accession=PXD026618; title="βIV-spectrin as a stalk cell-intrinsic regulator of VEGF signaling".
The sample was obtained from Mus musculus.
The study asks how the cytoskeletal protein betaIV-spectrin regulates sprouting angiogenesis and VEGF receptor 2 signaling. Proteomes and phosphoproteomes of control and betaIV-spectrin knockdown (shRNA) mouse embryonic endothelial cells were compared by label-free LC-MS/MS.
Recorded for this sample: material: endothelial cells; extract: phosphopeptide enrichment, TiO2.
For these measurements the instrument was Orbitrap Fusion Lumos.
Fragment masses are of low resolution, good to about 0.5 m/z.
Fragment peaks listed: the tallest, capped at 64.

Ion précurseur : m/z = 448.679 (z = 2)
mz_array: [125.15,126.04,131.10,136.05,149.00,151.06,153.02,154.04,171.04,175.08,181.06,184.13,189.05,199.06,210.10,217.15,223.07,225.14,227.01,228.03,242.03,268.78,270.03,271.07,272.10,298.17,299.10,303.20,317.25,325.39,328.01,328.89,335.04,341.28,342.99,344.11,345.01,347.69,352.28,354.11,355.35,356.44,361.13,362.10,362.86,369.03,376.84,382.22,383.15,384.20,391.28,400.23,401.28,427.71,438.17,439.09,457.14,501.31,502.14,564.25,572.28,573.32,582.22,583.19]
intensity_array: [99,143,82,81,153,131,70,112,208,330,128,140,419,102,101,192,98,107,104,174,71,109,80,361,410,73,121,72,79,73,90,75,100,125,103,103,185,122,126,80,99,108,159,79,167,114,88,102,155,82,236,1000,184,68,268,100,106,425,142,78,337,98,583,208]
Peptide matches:
1) SEGSPS(ph)PR 0.98
Mods: phosphorylation on S6 | Elemental formula: C32H54N11O17P | Theoretical neutral mass: 895.3437 Da | Share of listed intensity explained: 27% | From protein: Mitogen-activated protein kinase kinase kinase kinase 4 (Map4k4, P97820) | Order taken from the database: S1-E2, G3-S4, P5-S6
Peak labels:
| m/z | ion |
|---|---|
| 175.08 | y(1) |
| 189.05 | a(2) |
| 199.06 | b(2)-H2O |
| 217.15 | b(2) |
| 272.10 | y(2) |
| 303.20 | y(5)-H2O++ |
| 341.28 | y(3)-H3PO4 |
| 361.13 | b(4) |
| 438.17 | y(4)-H3PO4 |
| 582.22 | y(6)-H3PO4 |
| 583.19 | y(6)-H3PO4 iso1 |